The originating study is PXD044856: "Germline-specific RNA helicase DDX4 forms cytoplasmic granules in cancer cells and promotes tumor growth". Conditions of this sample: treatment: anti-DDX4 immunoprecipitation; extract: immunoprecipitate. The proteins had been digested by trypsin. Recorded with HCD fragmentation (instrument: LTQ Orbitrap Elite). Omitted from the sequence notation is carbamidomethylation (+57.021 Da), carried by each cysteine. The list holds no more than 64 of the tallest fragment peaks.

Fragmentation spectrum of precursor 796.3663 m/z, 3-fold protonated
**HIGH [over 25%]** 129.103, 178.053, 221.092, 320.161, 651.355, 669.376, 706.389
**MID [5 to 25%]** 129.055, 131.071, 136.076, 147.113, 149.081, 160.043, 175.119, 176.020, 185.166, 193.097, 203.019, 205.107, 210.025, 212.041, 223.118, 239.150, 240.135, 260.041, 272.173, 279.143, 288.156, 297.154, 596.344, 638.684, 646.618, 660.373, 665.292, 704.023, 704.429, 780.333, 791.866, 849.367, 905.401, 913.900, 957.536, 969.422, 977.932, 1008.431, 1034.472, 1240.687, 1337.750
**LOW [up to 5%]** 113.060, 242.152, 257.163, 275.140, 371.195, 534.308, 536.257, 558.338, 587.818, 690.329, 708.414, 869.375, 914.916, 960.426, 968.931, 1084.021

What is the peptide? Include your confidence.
{"GYVLQEDGKTCKDLDECQTK": "99%"}

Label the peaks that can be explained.
- 147.113: y1
- 536.257: y4
- 665.292: y5
- 1008.431: y8
- 791.866: y13++
- 913.900: y15++
- 977.932: y16++
- 1034.472: y17++
- 221.092: b2
- 320.161: b3
- 690.329: b12++
- 129.103: y1-H2O
- 968.931: y16-H2O++
- 969.422: y16-NH3++
- 193.097: a2
- 371.195: LQE internal
- 136.076: immonium Y

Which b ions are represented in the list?
b2, b3 and b12.